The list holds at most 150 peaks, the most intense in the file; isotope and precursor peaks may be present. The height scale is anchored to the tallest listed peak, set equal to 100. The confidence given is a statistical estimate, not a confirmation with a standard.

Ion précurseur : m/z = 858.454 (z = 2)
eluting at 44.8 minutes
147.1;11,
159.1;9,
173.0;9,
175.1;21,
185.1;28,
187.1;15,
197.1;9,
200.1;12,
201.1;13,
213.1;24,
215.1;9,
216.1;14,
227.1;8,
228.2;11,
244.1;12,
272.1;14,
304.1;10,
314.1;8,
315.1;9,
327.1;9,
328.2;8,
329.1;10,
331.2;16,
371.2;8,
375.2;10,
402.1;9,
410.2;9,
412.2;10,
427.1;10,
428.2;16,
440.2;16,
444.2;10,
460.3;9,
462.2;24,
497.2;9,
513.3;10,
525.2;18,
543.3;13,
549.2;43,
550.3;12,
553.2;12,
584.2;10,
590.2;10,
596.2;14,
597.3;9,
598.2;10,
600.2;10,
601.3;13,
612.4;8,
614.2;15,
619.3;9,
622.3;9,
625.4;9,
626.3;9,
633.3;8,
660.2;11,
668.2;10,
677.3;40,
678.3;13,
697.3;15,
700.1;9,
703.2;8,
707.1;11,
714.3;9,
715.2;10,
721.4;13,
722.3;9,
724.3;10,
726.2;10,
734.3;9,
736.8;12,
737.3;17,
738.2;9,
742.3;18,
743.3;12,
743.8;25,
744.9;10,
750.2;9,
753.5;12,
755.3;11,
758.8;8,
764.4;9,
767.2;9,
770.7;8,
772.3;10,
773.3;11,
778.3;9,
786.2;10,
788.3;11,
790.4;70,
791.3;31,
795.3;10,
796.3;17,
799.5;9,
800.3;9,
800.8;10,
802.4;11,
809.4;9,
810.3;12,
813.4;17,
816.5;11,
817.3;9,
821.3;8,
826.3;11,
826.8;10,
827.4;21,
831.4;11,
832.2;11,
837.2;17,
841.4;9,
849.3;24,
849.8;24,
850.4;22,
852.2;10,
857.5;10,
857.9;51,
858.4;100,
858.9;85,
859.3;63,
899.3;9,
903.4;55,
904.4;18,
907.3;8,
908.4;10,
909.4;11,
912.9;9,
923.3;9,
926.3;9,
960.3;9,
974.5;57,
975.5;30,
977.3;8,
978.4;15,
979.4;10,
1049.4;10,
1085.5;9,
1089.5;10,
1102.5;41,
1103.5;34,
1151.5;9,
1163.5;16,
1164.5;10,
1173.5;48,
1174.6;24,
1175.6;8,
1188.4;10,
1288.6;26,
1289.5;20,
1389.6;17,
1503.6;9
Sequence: VLNTDAQALIQSSAER - confident
PTMs: none; Chemical formula: C71H122N22O27; Monoisotopic mass: 1714.8850 Da; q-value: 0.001; Precursor neutral mass: 1714.893 Da
Fragment annotation:
175.1 y1
304.1 y2
375.2 y3
462.2 y4
549.2 y5
677.3 y6
790.4 y7
903.4 y8
974.5 y9
1102.5 y10
1173.5 y11
1288.6 y12
1389.6 y13
1503.6 y14
213.1 b2
327.1 b3
428.2 b4
543.3 b5
614.2 b6
742.3 b7
813.4 b8
444.2 y4-H2O
660.2 y6-NH3
772.3 y7-H2O
773.3 y7-NH3
1085.5 y10-NH3
410.2 b4-H2O
525.2 b5-H2O
596.2 b6-H2O
724.3 b7-H2O
908.4 b9-H2O
909.4 b9-NH3
185.1 a2
714.3 a7
849.8 parent-H2O²⁺
550.3 y5 isotope
678.3 y6 isotope
791.3 y7 isotope
904.4 y8 isotope
975.5 y9 isotope
1103.5 y10 isotope
1174.6 y11 isotope
1289.5 y12 isotope

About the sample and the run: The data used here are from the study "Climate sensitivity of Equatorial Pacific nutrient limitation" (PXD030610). Sample conditions: organism: marine plankton community; material: filtered near-surface seawater particles. For digestion, trypsin was used. Spectrometer: Orbitrap Fusion. MS2 resolution: low (0.5 m/z tolerance).